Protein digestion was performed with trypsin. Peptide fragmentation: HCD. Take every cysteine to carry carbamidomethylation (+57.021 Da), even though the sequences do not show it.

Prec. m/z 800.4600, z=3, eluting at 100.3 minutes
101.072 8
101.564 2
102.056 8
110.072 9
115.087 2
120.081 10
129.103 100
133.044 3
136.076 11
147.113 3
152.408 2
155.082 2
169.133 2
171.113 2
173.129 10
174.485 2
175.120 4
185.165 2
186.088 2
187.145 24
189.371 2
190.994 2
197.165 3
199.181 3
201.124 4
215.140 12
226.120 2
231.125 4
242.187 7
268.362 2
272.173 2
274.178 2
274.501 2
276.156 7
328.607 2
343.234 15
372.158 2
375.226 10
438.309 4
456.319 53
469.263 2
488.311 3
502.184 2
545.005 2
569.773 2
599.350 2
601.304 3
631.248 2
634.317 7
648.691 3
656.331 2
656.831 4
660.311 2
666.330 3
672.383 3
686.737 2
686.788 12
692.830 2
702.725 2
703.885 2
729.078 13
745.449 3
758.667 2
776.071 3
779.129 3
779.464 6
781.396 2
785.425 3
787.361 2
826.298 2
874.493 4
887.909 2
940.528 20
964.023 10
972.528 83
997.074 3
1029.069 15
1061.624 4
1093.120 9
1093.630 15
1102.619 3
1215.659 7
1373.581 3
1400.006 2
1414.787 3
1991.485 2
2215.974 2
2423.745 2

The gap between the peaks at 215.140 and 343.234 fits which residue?
The distance between the peaks is 128.094, which fits the residue mass of lysine (K), 128.095.

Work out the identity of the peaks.
102.056: imm. E, 129.103: y_1-H2O+, 147.113: y_1+, 173.129: SL-CO internal, 186.088: NA internal, 187.145: a_2+, 201.124: SL internal, 215.140: b_2+, 242.187: LK internal, 276.156: y_2+, 343.234: b_3+, 375.226: y_3+, 438.309: b_4-H2O+, 456.319: b_4+, 488.311: y_4+, 601.304: PAM[Oxidation]TIA internal, 672.383: y_13++, 729.078: y_21+++, 745.449: y_7+, 779.129: precursor-CH4SO+++, 779.464: precursor-CH4SO+++ isotope, 874.493: y_8+, 940.528: y_19-CH4SO++, 964.023: y_19-NH3++, 972.528: y_19++, 997.074: y_20-CH4SO++, 1029.069: y_20++, 1093.120: y_21++, 1093.630: y_21++ isotope, 1215.659: y_12+, 1414.787: y_14+

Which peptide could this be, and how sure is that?
  TLKIPAM[Oxidation]TIAKNAGVEGSLIVEK, almost certain